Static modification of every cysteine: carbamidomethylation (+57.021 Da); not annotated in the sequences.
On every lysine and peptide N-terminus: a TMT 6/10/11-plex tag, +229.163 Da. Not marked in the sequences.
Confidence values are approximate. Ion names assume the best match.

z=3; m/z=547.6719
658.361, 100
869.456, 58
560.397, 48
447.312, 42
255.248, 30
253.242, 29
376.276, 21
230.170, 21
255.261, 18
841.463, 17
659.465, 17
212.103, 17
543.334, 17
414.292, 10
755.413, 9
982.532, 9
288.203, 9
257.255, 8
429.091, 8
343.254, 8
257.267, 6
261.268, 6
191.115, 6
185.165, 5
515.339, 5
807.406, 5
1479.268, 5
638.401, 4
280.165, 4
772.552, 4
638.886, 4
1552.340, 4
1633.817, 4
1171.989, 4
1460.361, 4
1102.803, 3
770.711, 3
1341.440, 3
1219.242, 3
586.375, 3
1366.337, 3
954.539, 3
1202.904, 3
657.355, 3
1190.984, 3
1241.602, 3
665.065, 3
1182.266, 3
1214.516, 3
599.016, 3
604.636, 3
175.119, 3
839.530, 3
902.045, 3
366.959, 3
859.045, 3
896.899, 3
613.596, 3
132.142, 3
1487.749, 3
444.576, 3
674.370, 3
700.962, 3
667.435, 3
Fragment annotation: {"y1": 376.28, "y2": 447.31, "y3": 560.40, "y4": 659.47, "y5": 772.55, "b1": 343.25, "b2": 414.29, "b3": 543.33, "b4": 658.36, "b5": 755.41, "b6": 869.46, "b7": 982.53, "a3": 515.34, "a6": 841.46, "a7": 954.54, "int. PN": 212.10, "whole tag": 230.17}
Putative peptide: LAEDPNIVIAK - 99%
Molecular formula: C69[13C]8H131N15[15N]2O21
Intensity explained: 62%
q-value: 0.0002
Residues whose order the peaks leave open: none

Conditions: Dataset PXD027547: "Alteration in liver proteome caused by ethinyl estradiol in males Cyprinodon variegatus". Sampled organism(s): Cyprinodon variegatus. Experimental condition: run type: fraction series; material: liver; sex: male; TMT mix: 5 ethinyl estradiol 100 ng/L pools and 5 solvent control (DMSO) pools; time: 7 days exposure. The protein sample was treated with trypsin for digestion. The peptides were measured on LTQ Orbitrap Elite.